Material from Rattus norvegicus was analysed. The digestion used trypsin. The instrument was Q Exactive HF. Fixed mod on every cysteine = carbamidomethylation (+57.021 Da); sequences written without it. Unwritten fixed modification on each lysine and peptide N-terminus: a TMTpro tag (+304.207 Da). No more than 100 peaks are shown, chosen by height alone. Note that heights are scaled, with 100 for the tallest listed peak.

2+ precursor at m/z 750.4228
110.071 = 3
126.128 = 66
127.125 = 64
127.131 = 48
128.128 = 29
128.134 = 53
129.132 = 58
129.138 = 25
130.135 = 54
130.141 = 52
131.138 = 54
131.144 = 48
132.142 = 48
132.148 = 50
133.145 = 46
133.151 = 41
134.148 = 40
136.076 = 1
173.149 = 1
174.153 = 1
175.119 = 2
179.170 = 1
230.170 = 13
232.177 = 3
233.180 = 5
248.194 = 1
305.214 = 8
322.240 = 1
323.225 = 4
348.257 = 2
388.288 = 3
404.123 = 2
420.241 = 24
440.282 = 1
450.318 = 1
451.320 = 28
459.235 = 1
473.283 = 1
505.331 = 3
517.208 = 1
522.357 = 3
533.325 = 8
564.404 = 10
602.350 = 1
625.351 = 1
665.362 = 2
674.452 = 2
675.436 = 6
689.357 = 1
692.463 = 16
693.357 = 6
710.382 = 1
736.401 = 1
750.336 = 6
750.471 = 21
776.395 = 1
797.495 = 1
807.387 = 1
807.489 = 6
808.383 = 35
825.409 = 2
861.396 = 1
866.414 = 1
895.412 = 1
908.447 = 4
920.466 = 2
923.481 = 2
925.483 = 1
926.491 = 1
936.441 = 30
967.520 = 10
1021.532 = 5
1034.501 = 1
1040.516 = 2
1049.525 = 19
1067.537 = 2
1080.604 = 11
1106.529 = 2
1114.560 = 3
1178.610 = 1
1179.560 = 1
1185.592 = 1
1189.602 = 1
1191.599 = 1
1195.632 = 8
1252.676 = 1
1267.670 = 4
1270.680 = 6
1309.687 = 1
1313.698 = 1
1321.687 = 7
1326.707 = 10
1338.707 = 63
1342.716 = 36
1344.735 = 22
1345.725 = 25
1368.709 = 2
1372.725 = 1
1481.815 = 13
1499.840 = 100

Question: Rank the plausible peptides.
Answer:
* DICDQIK, probability 99%

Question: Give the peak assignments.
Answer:
mz,ion
1499.840,p
126.128,reporter ion
127.125,reporter ion
129.132,reporter ion
131.138,reporter ion
130.135,reporter ion
128.134,reporter ion
130.141,reporter ion
132.148,reporter ion
131.144,reporter ion
127.131,reporter ion
132.142,reporter ion
133.145,reporter ion
133.151,reporter ion
134.148,reporter ion
808.383,b4
936.441,b5
128.128,reporter ion
451.320,y1
129.138,reporter ion
420.241,b1
1049.525,b6
692.463,y3
1080.604,y6
967.520,y5
564.404,y2
533.325,b2
305.214,whole tag
675.436,y3-NH3
807.489,y4
693.357,b3
1021.532,a6
908.447,a5
505.331,a2
674.452,y3-H2O
665.362,a3
404.123,int. CDQ
517.208,int. ICDQ

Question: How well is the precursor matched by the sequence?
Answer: m/z (calc) = 750.4228; error = 0.0 ppm.

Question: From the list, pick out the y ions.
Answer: y1, y2, y3, y4, y5 and y6.

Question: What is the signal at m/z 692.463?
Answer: m/z: 692.463 | Ion: y3 | Description: the last 3 residues (QIK), charge 1+

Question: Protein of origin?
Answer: Sorbin and SH3 domain-containing protein 2 (Sorbs2, O35413), residues 831 to 837.